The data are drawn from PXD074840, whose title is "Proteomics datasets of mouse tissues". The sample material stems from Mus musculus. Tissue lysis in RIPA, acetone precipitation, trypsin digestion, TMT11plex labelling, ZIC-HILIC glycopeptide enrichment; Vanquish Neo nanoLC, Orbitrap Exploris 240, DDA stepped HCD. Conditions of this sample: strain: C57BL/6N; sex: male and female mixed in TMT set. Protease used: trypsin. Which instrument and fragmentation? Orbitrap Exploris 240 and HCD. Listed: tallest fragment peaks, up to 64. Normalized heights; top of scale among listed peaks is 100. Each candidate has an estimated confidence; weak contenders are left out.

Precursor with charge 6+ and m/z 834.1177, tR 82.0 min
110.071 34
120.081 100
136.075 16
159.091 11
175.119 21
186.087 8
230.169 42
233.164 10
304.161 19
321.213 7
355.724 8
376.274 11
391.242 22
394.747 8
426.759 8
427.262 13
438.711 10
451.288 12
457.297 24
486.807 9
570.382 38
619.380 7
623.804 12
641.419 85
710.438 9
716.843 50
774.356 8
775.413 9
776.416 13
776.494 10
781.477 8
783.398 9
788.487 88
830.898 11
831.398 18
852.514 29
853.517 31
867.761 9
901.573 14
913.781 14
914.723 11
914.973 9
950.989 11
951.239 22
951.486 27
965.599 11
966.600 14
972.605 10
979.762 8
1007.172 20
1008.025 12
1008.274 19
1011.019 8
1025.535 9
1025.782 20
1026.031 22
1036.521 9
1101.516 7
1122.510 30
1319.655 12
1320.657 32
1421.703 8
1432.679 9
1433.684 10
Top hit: (tmt)-LNLAFIANLFNK(tmt)YPALHK(tmt)PENQDIDWGALEGETREER, probability 90%
Modifications: a TMT 6/10/11-plex tag on the N-terminus, a TMT 6/10/11-plex tag on K12 and a TMT 6/10/11-plex tag on K18 | Precursor error: +0.5 ppm | Intensity explained: 59% | Bond coverage: 16 of 36 | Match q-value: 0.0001 | Protein match: Plastin-2 (Lcp1, Q61233)
Annotated peaks: y_1 = 175.119; y_2 = 304.161; y_7^2+ = 438.711; y_11^2+ = 623.804; y_12 = 1432.679; y_12^2+ = 716.843; y_13^2+ = 774.356; y_14^2+ = 830.898; y_19^2+ = 1122.510; y_20^3+ = 867.761; y_24^3+ = 1007.172; b_2 = 457.297; b_3 = 570.382; b_4 = 641.419; b_5 = 788.487; b_6 = 901.573; b_7 = 972.605; y_9-NH3 = 1101.516; internal AN = 186.087; internal FNK(tmt) = 619.380; internal PALHK(tmt) = 776.494; imm(H) = 110.071; imm(F) = 120.081; imm(Y) = 136.075; imm(W) = 159.091; intact tag = 230.169; y_14^2+ M+1 = 831.398; y_12 M+1 = 1433.684
Another precursor seems to contribute: (tmt)-QPVGVAAIITPWNFPSAMITR, charge 3, m/z 833.47; its peaks: b_5 = 710.438; y_7 = 775.413; b_6 = 781.477; b_7 = 852.514; b_8 = 965.599; y_9 = 1036.521; y_11 = 1319.655